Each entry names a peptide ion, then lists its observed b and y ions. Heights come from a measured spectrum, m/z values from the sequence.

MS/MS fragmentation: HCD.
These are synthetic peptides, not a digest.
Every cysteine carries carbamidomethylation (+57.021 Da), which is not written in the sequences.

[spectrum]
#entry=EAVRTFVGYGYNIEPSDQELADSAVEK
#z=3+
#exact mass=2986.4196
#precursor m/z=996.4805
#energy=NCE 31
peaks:
147.113 5 = y1;
201.087 2 = b2;
276.155 13 = y2;
300.155 2 = b3;
375.224 10 = y3;
446.261 6 = y4;
456.257 6 = b4;
512.267 3 = b9(2+);
533.293 24 = y5;
540.777 7 = b10(2+);
557.304 3 = b5;
622.309 4 = b11(2+);
648.320 20 = y6;
679.330 11 = b12(2+);
694.831 71 = y13(2+);
704.373 14 = b6;
719.357 37 = y7;
735.872 29 = b13(2+);
759.352 3 = y14(2+);
803.441 45 = b7;
832.441 27 = y8;
860.462 19 = b8;
961.484 16 = y9;
1023.526 40 = b9;
1080.547 41 = b10;
1089.542 10 = y10;
1204.569 9 = y11;
1243.611 26 = b11;
1291.601 11 = y12;
1357.654 33 = b12;
1388.654 100 = y13;
1470.738 10 = b13;
1517.697 15 = y14;
1599.780 29 = b14

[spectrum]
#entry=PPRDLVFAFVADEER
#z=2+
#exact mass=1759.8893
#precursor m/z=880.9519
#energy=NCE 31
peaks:
175.119 59 = y1;
304.162 70 = y2;
351.214 22 = b3;
433.204 100 = y3;
448.753 5 = b8(2+);
466.241 23 = b4;
522.287 7 = b9(2+);
548.231 5 = y4;
571.821 4 = b10(2+);
619.268 5 = y5;
664.854 6 = b12(2+);
678.393 7 = b6;
718.337 7 = y6;
729.375 4 = b13(2+);
783.899 76 = y13(2+);
825.462 6 = b7;
832.426 41 = y14(2+);
865.405 8 = y7;
896.499 10 = b8;
936.442 9 = y8;
1043.567 11 = b9;
1083.510 14 = y9;
1142.636 8 = b10;
1182.579 10 = y10;
1213.673 5 = b11;
1295.663 15 = y11;
1328.700 62 = b12;
1410.690 27 = y12;
1457.742 29 = b13;
1586.785 18 = b14

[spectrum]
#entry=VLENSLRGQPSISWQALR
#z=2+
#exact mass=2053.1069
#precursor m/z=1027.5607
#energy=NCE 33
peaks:
175.119 79 = y1;
213.160 22 = b2;
342.202 16 = b3;
359.240 9 = y3;
456.245 12 = b4;
487.299 12 = y4;
756.426 20 = y13(2+);
760.410 22 = y6;
799.942 11 = y14(2+);
812.462 33 = b7;
848.444 18 = b15(2+);
856.963 80 = y15(2+);
869.484 14 = b8;
873.494 10 = y7;
960.526 12 = y8;
997.543 55 = b9;
1057.579 100 = y9;
1181.627 10 = b11;
1185.637 17 = y10;
1242.659 72 = y11;
1294.711 20 = b12;
1381.743 41 = b13;
1567.823 12 = b14;
1695.881 20 = b15;
1880.002 14 = b17

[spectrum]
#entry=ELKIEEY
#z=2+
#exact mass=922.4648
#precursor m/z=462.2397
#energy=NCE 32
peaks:
182.081 100 = y1;
243.134 8 = b2;
311.124 2 = y2;
341.176 4 = y5(2+);
371.229 6 = b3;
484.313 6 = b4;
613.356 6 = b5;
681.345 11 = y5;
742.398 6 = b6;
794.429 1 = y6

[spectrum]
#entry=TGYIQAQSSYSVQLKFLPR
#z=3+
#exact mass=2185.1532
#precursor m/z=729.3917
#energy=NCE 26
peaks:
159.076 5 = b2;
175.119 2 = y1;
272.172 7 = y2;
322.140 66 = b3;
385.256 5 = y3;
435.224 17 = b4;
451.285 2 = y7(2+);
500.819 1 = y8(2+);
532.324 8 = y4;
544.335 4 = y9(2+);
563.282 8 = b5;
625.866 6 = y10(2+);
634.320 7 = b6;
660.419 7 = y5;
669.382 11 = y11(2+);
712.898 33 = y12(2+);
762.378 4 = b7;
773.503 5 = y6;
776.928 46 = y13(2+);
812.446 100 = y14(2+);
876.476 98 = y15(2+);
901.460 1 = b16(2+);
901.562 7 = y7;
933.018 43 = y16(2+);
1000.630 2 = y8;
1014.549 4 = y17(2+);
1043.060 3 = y18(2+);
1087.662 5 = y9;
1186.537 2 = b11;
1250.726 3 = y10;
1337.758 2 = y11;
1424.790 5 = y12;
1552.848 1 = y13

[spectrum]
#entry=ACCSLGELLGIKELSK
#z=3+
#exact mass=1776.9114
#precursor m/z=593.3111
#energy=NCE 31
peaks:
147.113 8 = y1;
232.075 39 = b2;
234.145 8 = y2;
347.229 5 = y3;
387.740 3 = y7(2+);
392.106 5 = b3;
444.282 7 = y8(2+);
476.271 5 = y4;
500.824 5 = y9(2+);
565.345 3 = y10(2+);
593.856 32 = y11(2+);
604.366 10 = y5;
650.398 19 = y12(2+);
693.914 45 = y13(2+);
717.451 4 = y6;
773.929 100 = y14(2+);
778.286 3 = b7;
853.944 4 = y15(2+);
887.556 16 = y8;
891.370 2 = b8;
1000.640 9 = y9;
1129.683 3 = y10;
1186.704 11 = y11;
1299.788 3 = y12

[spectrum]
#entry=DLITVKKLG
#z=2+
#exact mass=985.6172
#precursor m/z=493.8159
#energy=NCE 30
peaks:
189.123 12 = y2;
229.118 94 = b2;
317.218 25 = y3;
323.218 15 = y6(2+);
342.202 18 = b3;
379.760 77 = y7(2+);
436.302 16 = y8(2+);
443.250 10 = b4;
445.313 29 = y4;
456.300 8 = b8(2+);
542.318 1 = b5;
544.382 23 = y5;
645.429 100 = y6;
758.513 38 = y7;
798.508 8 = b7

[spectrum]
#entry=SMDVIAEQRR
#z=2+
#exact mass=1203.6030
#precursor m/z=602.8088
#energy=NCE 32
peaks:
175.119 31 = y1;
219.080 14 = b2;
330.183 5 = y5(2+);
331.220 2 = y2;
334.107 60 = b3;
386.725 7 = y6(2+);
433.175 24 = b4;
436.259 100 = y7(2+);
459.279 14 = y3;
493.773 15 = y8(2+);
546.259 4 = b5;
559.293 6 = y9(2+);
588.321 6 = y4;
659.358 13 = y5;
746.339 1 = b7;
772.442 9 = y6;
871.511 2 = y7;
986.538 5 = y8;
1030.499 9 = b9

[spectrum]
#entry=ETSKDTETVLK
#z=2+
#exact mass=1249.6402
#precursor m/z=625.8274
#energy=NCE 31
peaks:
147.113 92 = y1;
231.098 13 = b2;
260.197 92 = y2;
359.265 14 = y3;
446.225 6 = b4;
446.698 2 = b8(2+);
460.313 22 = y4;
467.266 20 = y8(2+);
510.782 55 = y9(2+);
589.356 7 = y5;
662.299 9 = b6;
690.403 37 = y6;
791.342 9 = b7;
805.430 100 = y7;
892.389 20 = b8;
933.525 27 = y8;
991.458 27 = b9;
1020.557 50 = y9;
1104.542 11 = b10

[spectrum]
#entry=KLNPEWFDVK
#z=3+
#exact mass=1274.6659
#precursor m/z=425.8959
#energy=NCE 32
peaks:
147.113 56 = y1;
242.186 8 = b2;
246.181 100 = y2;
254.642 4 = y4(2+);
356.229 79 = b3;
361.208 42 = y3;
453.282 40 = b4;
460.729 3 = y7(2+);
508.277 57 = y4;
582.325 29 = b5;
694.356 66 = y5;
768.404 6 = b6;
823.398 2 = y6